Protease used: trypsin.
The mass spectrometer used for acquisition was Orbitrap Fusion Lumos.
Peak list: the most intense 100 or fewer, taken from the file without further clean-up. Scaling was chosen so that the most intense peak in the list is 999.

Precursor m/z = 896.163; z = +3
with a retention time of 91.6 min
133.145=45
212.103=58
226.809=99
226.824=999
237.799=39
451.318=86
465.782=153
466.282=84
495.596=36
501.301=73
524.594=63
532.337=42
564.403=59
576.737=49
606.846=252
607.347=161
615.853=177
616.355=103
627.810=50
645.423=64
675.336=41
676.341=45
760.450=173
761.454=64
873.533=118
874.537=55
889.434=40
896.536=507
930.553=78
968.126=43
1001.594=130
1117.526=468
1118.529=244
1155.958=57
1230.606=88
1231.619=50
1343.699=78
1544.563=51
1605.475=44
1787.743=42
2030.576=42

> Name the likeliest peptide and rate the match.
[TMTpro]-QVLDIGAQTLLIPMVDTAEQAR [99%]

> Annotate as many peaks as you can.
m/z 675.336: y6
m/z 889.434: y8 +VD
m/z 1117.526: y10 +PM
m/z 1230.606: y11 +I
m/z 1343.699: y12 +L
m/z 532.337: b2 +[TMTpro]-QV
m/z 645.423: b3 +L
m/z 760.450: b4 +D
m/z 873.533: b5 +I
m/z 930.553: b6 +G
m/z 1001.594: b7 +A
m/z 133.145: reporter
m/z 761.454: b4 isotope
m/z 874.537: b5 isotope
m/z 1118.529: y10 isotope
m/z 1231.619: y11 isotope